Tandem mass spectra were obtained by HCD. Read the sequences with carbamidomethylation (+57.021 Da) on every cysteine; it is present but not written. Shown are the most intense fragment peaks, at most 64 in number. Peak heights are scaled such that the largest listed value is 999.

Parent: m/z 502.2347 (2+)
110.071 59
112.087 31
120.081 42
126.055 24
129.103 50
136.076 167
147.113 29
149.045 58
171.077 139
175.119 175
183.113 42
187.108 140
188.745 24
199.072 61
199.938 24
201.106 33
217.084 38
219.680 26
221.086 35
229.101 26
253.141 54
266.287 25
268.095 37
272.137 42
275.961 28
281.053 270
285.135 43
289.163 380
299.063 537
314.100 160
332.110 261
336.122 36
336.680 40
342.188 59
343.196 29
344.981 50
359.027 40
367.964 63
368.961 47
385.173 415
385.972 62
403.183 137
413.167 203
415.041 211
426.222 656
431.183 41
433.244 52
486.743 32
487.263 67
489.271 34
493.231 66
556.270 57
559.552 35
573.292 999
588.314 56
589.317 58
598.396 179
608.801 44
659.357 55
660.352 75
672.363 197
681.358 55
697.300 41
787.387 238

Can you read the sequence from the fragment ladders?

Precursor m/z 502.2347 at 2+ works out to 1002.455 Da neutral mass.

Beginning at water plus a proton (19.018), read the y ions from the C-terminus:
y1 175.119: +156.101 = R
y2 289.163: +114.044 = N
y3 426.222: +137.059 = H
y4 573.292: +147.070 = F
y5 672.363: +99.071 = V
y6 787.387: +115.024 = D
From the last y ion up to MH+: 216.08 = tentatively D + T, or E + S, order unknown

b series (read from the N-terminus; start 1.007, a proton):
b2 217.084: +216.077 = tentatively D + T, or E + S, order unknown
b3 332.110: +115.026 = D
b4 431.183: +99.073 = V

These singly charged ions give only part of the sequence: (216.077 Da)DVFHNR.

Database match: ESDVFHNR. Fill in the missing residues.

216.077 Da is ES, whose residues add up to 216.075.
The peptide's calculated mass is 1002.452 Da.

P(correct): 0.99
What each peak is: y1 = 175.119, y2 = 289.163, y3 = 426.222, y4 = 573.292, y5 = 672.363, y5^2 = 336.680, y6 = 787.387, b2 = 217.084, b3 = 332.110, b4 = 431.183, y2-NH3 = 272.137, y4-NH3 = 556.270, b2-H2O = 199.072, b3-H2O = 314.100, b4-H2O = 413.167, b6-H2O = 697.300, a4 = 403.183, prec-H2O^2 = 493.231, internal-FH = 285.135, immonium H = 110.071, immonium R-NH3 = 112.087, immonium F = 120.081